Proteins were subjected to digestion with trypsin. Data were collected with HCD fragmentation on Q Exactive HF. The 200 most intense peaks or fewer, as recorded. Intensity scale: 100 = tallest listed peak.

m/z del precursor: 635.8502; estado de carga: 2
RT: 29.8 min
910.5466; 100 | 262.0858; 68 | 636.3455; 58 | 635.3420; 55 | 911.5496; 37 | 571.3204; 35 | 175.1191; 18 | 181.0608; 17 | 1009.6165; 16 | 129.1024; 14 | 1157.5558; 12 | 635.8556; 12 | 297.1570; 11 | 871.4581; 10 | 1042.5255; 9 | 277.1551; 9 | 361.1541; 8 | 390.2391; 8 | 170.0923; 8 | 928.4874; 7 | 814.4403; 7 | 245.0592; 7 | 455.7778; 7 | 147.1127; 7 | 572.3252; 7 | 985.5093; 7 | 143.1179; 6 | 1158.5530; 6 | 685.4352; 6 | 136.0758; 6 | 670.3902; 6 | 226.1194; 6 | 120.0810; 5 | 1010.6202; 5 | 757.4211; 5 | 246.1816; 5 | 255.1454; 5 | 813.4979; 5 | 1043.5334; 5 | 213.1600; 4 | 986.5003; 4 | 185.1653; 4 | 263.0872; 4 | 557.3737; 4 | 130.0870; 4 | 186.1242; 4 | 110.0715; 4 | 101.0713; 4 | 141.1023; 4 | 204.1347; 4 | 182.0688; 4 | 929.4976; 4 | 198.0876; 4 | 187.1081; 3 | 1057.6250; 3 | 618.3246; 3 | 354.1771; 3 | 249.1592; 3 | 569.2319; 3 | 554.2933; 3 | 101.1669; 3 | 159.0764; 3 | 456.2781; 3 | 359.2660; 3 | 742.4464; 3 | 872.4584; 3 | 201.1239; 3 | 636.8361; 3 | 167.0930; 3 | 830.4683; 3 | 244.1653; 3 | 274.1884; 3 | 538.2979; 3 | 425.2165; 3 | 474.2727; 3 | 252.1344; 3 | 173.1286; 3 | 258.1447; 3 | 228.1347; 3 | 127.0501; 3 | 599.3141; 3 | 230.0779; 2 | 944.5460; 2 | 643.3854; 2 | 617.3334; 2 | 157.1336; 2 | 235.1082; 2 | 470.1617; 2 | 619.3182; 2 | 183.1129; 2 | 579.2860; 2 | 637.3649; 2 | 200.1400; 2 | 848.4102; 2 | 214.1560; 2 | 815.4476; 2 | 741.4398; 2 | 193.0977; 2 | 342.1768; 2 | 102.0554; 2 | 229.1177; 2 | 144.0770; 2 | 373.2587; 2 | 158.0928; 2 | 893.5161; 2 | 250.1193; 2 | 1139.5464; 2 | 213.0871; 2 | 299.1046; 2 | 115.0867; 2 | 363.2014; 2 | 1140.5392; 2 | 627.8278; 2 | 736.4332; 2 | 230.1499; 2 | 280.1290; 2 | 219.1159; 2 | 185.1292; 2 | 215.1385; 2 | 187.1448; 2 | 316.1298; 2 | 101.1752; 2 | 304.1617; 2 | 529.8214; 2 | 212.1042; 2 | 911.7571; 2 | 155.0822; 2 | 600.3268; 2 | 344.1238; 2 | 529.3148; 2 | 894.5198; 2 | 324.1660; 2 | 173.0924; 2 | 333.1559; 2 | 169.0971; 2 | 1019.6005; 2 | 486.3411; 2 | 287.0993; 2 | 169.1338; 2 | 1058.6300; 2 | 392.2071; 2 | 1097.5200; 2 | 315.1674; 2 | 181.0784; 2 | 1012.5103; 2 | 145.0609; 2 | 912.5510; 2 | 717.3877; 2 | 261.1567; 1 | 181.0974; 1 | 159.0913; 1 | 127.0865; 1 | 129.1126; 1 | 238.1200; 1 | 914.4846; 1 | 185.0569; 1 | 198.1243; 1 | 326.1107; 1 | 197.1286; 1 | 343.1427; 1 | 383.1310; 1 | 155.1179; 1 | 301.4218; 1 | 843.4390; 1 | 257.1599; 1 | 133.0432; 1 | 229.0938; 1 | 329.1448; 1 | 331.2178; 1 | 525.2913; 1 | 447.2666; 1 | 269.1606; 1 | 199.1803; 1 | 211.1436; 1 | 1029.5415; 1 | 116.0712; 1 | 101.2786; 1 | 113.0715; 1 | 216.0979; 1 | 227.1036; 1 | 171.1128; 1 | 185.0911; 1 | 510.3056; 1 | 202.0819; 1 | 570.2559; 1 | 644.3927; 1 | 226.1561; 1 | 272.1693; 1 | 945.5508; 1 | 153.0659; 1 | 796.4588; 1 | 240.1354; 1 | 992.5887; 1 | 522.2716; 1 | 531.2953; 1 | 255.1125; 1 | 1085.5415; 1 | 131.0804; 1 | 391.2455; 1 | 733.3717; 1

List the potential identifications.
NM[Oxidation]VPQQALVVR
Assignment confidence: almost certain

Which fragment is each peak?
101.07 is imm Q; 129.11 is imm R; 158.09 is y1-NH3; 175.12 is y1; 198.09 is b2-CH4SO; 245.06 is b2-NH3; 257.16 is y2-NH3; 262.09 is b2; 263.09 is b2 13C; 274.19 is y2; 297.16 is b3-CH4SO; 333.16 is a3; 343.14 is b3-H2O; 344.12 is b3-NH3; 354.18 is internal-PQQ; 361.15 is b3; 373.26 is y3; 425.22 is internal-PQQA; 447.27 is y8-NH3^2+; 455.78 is y8^2+; 456.28 is y8^2+ 13C; 486.34 is y4; 522.27 is b5-CH4SO; 538.30 is internal-PQQAL; 557.37 is y5; 635.86 is parent^2+; 637.36 is internal-PQQALV; 685.44 is y6; 813.50 is y7; 893.52 is y8-NH3; 894.52 is y8-NH3 13C; 910.55 is y8; 911.55 is y8 13C; 912.55 is y8 13C2; 992.59 is y9-NH3; 1009.62 is y9; 1010.62 is y9 13C

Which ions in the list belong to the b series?
b2 and b3.

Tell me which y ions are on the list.
y1, y2, y3, y4, y5, y6, y7, y8 and y9.